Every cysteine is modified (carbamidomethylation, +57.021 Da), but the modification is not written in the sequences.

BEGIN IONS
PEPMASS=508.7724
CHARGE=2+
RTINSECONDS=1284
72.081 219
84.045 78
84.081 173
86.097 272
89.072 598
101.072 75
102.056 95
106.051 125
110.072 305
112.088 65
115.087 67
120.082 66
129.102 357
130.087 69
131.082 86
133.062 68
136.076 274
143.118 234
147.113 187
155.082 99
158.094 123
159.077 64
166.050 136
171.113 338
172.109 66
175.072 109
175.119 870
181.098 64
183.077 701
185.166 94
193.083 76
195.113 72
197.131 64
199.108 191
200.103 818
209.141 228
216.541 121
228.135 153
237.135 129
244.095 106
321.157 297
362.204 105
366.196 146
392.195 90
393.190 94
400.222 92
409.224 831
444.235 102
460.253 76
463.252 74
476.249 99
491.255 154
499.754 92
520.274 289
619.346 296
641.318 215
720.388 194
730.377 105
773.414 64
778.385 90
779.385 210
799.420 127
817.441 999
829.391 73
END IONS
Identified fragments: 72.081: V immonium, 84.045: Q-NH3 immonium, 84.081: K-NH3 immonium, 101.072: Q immonium, 129.102: y1-H2O, 130.087: y1-NH3, 147.113: y1, 172.109: a2, 183.077: b2-NH3, 200.103: b2, 362.204: y4, 400.222: y9-H2O^2+, 409.224: y9^2+, 463.252: y5, 520.274: y6, 619.346: y7, 720.388: y8, 817.441: y9
Interpretation: AQPTVGTGTGK [very strong, 99%]
Modifications: none
Calculated monoisotopic mass: 1015.5298 Da
Mass error: +0.4 ppm
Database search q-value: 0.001
Protein's organism: Ectocarpus siliculosus
Specificity: one end was not made by the enzyme
Order not shown by the fragments: A1-Q2, G8-G10

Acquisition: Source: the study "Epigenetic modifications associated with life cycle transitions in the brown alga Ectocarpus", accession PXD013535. Sample organism: Ectocarpus siliculosus. Conditions of this sample: strain: Ec32; material: histones from isolated nuclei; extract: acid-extracted histones, SDS-PAGE gel band, protease digest. Cleaved with trypsin. Instrument: Q Exactive HF-X, HCD.